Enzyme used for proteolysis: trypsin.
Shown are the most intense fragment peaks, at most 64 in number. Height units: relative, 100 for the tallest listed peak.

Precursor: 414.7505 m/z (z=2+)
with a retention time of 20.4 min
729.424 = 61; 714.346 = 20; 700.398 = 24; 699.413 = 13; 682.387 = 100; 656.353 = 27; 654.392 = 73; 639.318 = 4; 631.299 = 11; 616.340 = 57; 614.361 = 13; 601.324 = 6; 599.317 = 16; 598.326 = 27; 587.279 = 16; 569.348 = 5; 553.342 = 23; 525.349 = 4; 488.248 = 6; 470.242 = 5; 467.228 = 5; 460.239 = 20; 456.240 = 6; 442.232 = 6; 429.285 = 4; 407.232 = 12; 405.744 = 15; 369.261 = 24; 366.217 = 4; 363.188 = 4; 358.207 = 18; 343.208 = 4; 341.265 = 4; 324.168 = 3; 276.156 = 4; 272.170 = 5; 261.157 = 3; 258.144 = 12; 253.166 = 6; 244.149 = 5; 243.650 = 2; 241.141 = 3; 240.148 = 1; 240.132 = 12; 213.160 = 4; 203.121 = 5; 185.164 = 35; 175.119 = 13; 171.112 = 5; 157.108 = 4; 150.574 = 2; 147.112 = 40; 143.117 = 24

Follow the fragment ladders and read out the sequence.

The uncharged mass of the precursor at m/z 414.7505 (2+) is 827.486 Da.

Starting from water plus a proton (19.018), the y series reads from the C-terminus:
y1 147.112: +128.094 = K
y2 276.156: +129.044 = E
y3 363.188: +87.032 = S
y4 460.239: +97.051 = P
y5 616.340: +156.101 = R
y6 729.424: +113.084 = L/I
MH+ minus the last y ion: 99.07 = V

b ladder (N-terminus first), start = proton (1.007):
b2 213.160: +212.153 = a mass that would fit L/I + V
b3 369.261: +156.101 = R
b5 553.342: +184.081 = a mass that would fit P + S
b6 682.387: +129.045 = E
Delta (MH+ - H2O - last b): 128.10 = K

This spectrum was matched to VIRPSEK, which has a computed mass of 827.487 Da. These steps cannot tell L from I.

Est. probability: 0.99
Fragment matches: 682.387 b_6+; 654.392 a_6+; 729.424 y_6+; 616.340 y_5+; 147.112 y_1+; 185.164 a_2+; 598.326 y_5-H2O+; 369.261 b_3+; 553.342 b_5+; 460.239 y_4+; 599.317 y_5-NH3+; 405.744 prec-H2O++; 258.144 y_2-H2O+; 442.232 y_4-H2O+; 363.188 y_3+; 213.160 b_2+; 525.349 a_5+; 276.156 y_2+; 341.265 a_3+